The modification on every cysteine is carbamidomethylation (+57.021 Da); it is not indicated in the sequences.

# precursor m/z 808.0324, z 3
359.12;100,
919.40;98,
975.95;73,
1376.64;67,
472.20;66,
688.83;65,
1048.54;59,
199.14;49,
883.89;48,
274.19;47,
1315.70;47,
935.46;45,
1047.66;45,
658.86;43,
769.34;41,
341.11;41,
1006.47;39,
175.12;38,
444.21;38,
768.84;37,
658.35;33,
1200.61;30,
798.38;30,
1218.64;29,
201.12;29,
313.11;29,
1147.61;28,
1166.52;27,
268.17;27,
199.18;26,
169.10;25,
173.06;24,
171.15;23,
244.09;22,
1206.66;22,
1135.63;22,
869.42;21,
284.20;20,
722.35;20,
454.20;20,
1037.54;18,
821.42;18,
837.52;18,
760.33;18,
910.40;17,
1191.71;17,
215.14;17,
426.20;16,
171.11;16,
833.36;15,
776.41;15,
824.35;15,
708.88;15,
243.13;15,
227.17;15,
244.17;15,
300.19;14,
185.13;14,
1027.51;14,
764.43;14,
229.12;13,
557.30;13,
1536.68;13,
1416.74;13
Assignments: 359.12 = b(4); 919.40 = y(15)++; 975.95 = y(16)++; 1376.64 = y(11); 472.20 = b(5); 688.83 = y(11)++; 883.89 = y(14)++; 769.34 = y(12)++ 13C; 341.11 = b(4)-H2O; 1006.47 = y(8); 175.12 = y(1); 444.21 = a(5); 768.84 = y(12)++; 798.38 = y(6); 201.12 = int(SL); 1166.52 = y(9); 199.18 = int(II-CO); 173.06 = b(2); 244.09 = b(3); 869.42 = y(7); 454.20 = b(5)-H2O; 760.33 = y(12)-NH3++; 910.40 = y(15)-H2O++; 215.14 = int(LE-CO); 833.36 = y(13)++; 824.35 = y(13)-H2O++; 243.13 = int(LE); 227.17 = int(II); 185.13 = int(IA); 229.12 = int(DI); 1536.68 = y(12)
Plausible peptides: {"N(deam)GADIIATECPLCHASLEMYR": "98%"}
Modified residues: deamidation on N1
Formula: C101H160N28O35S3
Theoretical neutral mass: 2421.0763 Da
Intensity explained: 56%
Backbone bonds with an ion: 14 of 20
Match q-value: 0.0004
Protein's organism: Aquifex aeolicus
Neutral mass: 2421.075 Da
Order not fixed by the main ion series: N1-G2, P11-L12, S16-Y20

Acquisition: The sample was prepared from Aquifex aeolicus. Sample details: strain: VF5; material: cells; medium: SME mineral medium with thiosulfate under H2/CO2; time: late exponential phase; extract: total protein extract (5% SDS), S-Trap digestion. The digestion used trypsin. The spectra come from Q Exactive, and fragmentation was by HCD.